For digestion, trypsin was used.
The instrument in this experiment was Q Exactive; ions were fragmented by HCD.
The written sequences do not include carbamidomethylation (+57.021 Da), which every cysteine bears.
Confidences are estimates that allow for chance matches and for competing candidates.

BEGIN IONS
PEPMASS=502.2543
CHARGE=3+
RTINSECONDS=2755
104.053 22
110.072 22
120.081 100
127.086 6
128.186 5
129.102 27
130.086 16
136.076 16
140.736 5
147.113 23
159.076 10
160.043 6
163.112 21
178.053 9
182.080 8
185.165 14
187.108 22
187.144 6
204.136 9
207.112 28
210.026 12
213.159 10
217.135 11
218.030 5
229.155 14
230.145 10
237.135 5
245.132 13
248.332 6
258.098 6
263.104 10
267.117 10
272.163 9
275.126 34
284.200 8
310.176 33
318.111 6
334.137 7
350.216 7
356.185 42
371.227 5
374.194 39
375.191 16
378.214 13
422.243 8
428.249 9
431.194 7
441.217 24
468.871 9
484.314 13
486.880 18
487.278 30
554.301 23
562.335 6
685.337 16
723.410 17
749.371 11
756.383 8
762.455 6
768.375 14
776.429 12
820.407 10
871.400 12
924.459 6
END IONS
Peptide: HHVLFDAMIMYK
Match probability: 0.99
PTMs: none; Molecular formula: C70H105N17O16S2; Monoisotopic mass: 1503.7367 Da; Error: +2.9 ppm; Share of listed intensity explained: 64%; Bond coverage: 10 of 11; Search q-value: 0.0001; Precursor neutral mass: 1503.741 Da; Residues the ladder does not order: none
Fragment ions:
ion	m/z
imm F	120.081
b3-H2O+	356.185
b3+	374.194
b2+	275.126
y2+	310.176
b4+	487.278
y1-H2O+	129.102
y3+	441.217
y1+	147.113
y4+	554.301
imm H	110.072
imm M	104.053
y1-NH3+	130.086
b6++	375.191
y5+	685.337
imm Y	136.076
internal VL-CO	185.165
internal MI	245.132
y7+	871.400
internal MI-CO	217.135
b6+	749.371
internal FD	263.104
internal VL	213.159
b7+	820.407
y6+	756.383
internal FDA	334.137
internal HVL	350.216
internal DAMI	431.194
internal DAM	318.111
internal HV	237.135